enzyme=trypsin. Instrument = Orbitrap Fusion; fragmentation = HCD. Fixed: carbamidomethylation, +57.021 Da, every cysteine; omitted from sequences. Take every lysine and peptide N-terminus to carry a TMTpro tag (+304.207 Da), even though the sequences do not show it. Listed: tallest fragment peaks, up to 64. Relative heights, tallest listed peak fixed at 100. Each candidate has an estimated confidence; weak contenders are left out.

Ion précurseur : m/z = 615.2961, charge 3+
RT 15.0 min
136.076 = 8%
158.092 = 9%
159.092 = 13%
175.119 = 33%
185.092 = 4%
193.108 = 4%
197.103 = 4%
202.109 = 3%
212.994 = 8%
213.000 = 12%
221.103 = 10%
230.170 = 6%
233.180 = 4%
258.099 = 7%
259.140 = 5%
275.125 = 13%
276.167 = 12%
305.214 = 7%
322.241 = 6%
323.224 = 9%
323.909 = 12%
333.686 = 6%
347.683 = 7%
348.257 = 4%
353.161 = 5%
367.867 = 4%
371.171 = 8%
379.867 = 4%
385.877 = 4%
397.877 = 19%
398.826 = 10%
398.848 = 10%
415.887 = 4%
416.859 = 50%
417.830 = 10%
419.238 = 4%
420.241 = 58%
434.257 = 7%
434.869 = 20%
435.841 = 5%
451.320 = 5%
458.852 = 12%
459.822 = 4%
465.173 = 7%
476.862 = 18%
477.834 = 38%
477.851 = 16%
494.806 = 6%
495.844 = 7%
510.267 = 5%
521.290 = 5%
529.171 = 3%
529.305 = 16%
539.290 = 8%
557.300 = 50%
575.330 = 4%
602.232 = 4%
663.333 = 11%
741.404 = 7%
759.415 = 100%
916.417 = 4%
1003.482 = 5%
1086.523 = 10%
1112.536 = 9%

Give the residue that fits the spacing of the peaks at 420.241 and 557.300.
The distance between the peaks is 137.059, which fits the residue mass of histidine (H), 137.059.

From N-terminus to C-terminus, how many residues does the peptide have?
12 residues.

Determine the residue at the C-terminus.
Arginine, symbol R.

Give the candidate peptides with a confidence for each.
DHHM[Oxidation]EDPSWITR
Match confidence: very strong

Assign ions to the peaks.
y1-NH3 (158.092), W immonium (159.092), y1 (175.119), int(PS) (185.092), y2-NH3 (259.140), int(HH) (275.125), y2 (276.167), tag ion (305.214), b3²⁺ (347.683), int(PSW-H2O) (353.161), int(PSW) (371.171), b1 (420.241), int(HM[Oxidation]ED) (529.171), a2 (529.305), b2-H2O (539.290), b2 (557.300), y4 (575.330), y6-H2O (741.404), y6 (759.415), y8 (1003.482), y9-CH4SO (1086.523)

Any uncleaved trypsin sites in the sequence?
The peptide contains none.

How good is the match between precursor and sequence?
The error is +1.1 ppm relative to the theoretical m/z of 615.2954.

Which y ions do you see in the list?
y1, y2, y4, y6 and y8.

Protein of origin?
Zinc finger and BTB domain containing 20 (Zbtb20, D4A1U1), residues 298 to 309.